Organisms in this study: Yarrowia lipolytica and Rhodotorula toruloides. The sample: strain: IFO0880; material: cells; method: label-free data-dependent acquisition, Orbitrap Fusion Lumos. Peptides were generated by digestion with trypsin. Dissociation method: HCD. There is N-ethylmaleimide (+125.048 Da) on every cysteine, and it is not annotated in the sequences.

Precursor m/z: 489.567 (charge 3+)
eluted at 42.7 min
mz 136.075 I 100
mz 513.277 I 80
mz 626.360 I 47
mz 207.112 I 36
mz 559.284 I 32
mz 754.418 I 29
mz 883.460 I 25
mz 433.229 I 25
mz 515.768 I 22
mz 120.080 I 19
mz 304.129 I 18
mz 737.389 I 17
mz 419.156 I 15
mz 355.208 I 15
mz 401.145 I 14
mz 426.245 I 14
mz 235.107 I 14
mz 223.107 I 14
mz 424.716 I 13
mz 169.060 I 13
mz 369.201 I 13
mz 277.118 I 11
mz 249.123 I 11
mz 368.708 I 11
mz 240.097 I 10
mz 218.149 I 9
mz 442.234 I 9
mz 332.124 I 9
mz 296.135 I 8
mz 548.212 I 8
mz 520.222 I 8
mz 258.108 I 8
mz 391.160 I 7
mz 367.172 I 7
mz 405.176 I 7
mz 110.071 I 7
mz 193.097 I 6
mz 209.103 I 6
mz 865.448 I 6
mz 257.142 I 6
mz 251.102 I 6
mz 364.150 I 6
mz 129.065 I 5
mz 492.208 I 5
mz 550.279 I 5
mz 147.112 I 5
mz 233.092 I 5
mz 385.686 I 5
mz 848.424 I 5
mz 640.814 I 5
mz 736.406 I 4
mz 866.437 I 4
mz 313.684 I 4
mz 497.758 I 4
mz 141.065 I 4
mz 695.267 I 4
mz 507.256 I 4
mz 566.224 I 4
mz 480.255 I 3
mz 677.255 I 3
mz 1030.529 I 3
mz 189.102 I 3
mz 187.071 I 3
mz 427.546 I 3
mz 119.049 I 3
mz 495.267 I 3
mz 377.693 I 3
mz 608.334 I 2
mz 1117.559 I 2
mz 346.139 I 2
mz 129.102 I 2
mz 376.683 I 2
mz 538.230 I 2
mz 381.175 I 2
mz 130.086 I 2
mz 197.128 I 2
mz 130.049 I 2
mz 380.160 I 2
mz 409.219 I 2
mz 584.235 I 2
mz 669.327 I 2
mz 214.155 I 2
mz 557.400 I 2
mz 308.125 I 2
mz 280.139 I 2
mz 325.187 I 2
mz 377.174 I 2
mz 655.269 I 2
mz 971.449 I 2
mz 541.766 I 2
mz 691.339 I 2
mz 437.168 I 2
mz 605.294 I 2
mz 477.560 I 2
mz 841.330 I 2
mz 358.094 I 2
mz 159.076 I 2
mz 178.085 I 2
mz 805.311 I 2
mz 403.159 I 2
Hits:
  EGYSFEQISAHAK - 99%
PTMs: none
Chemical formula: C65H95N17O22
Monoisotopic mass: 1465.6838 Da
Neutral mass: 1465.679 Da
Order not fixed by the main ion series: none
Fragment assignments: 110.071 -> Imm-H, 120.080 -> Imm-F, 129.102 -> y(1)-H2O, 130.086 -> y(1)-NH3, 136.075 -> Imm-Y, 147.112 -> y(1), 159.076 -> a(2), 169.060 -> b(2)-H2O, 187.071 -> b(2), 207.112 -> int. SF-CO, 209.103 -> int. AH, 218.149 -> y(2), 223.107 -> int. YS-CO, 233.092 -> int. YS-H2O, 235.107 -> int. SF, 240.097 -> int. EQ-H2O, 249.123 -> int. FE-CO, 251.102 -> int. YS, 257.142 -> y(5)++, 258.108 -> int. EQ, 277.118 -> int. FE, 280.139 -> int. AHA, 296.135 -> int. SAH, 308.125 -> int. GYS, 313.684 -> y(6)++, 332.124 -> b(3)-H2O, 346.139 -> int. SFE-H2O, 355.208 -> y(3), 364.150 -> int. SFE, 367.172 -> int. SAHA, 368.708 -> y(7)-H2O++, 369.201 -> y(7)-NH3++, 405.176 -> int. FEQ, 409.219 -> y(4)-NH3, 419.156 -> b(4)-H2O, 426.245 -> y(4), 427.546 -> y(11)+++, 433.229 -> y(8)-H2O++, 437.168 -> b(4), 442.234 -> y(8)++, 492.208 -> int. SFEQ, 495.267 -> y(5)-H2O, 507.256 -> y(9)-NH3++, 513.277 -> y(5), 515.768 -> y(9)++, 550.279 -> y(10)-H2O++, 559.284 -> y(10)++, 566.224 -> b(5)-H2O, 584.235 -> b(5), 626.360 -> y(6), 640.814 -> y(11)++, 669.327 -> y(12)++, 695.267 -> b(6)-H2O, 736.406 -> y(7)-H2O, 737.389 -> y(7)-NH3, 754.418 -> y(7), 841.330 -> b(7), 865.448 -> y(8)-H2O, 866.437 -> y(8)-NH3, 883.460 -> y(8), 1030.529 -> y(9), 1117.559 -> y(10)